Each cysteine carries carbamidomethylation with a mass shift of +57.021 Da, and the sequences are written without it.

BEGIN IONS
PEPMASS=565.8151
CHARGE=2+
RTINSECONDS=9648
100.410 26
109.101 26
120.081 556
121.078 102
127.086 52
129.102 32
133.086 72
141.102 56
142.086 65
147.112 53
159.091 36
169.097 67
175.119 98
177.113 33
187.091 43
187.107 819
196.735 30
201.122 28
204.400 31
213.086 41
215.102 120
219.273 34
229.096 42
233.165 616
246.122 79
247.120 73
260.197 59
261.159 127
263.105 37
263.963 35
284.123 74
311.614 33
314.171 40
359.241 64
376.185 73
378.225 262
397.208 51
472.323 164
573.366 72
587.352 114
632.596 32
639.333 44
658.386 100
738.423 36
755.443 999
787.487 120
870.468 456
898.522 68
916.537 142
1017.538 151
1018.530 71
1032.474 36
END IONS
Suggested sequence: IFDPADLLAR (prob. 99%)
Mods: none | Chemical formula: C52H83N13O15 | Precursor error: +2.2 ppm | Backbone bonds with an ion: 8 of 9 | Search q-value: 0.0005 | Cleavage: one end was not made by the enzyme
Annotation: [(175.119, "y1"), (359.241, "y3"), (472.323, "y4"), (587.352, "y5"), (658.386, "y6"), (755.443, "y7"), (378.225, "y7++"), (870.468, "y8"), (1017.538, "y9"), (261.159, "b2"), (376.185, "b3"), (738.423, "y7-NH3"), (233.165, "a2"), (141.102, "PA-CO internal"), (169.097, "PA internal"), (213.086, "DP internal"), (263.105, "FD internal"), (284.123, "DPA internal"), (397.208, "PADL internal"), (120.081, "imm F")]

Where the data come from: Origin (species): Physcomitrium patens. The sample: material: protonema; treatment: low light; mixed genotypes: wild type background (plastid roGFP2 sensor line) and gr1 knockout. The peptides come from proteins digested with trypsin. Mass spectrometer: Q Exactive. Fragmentation method: HCD.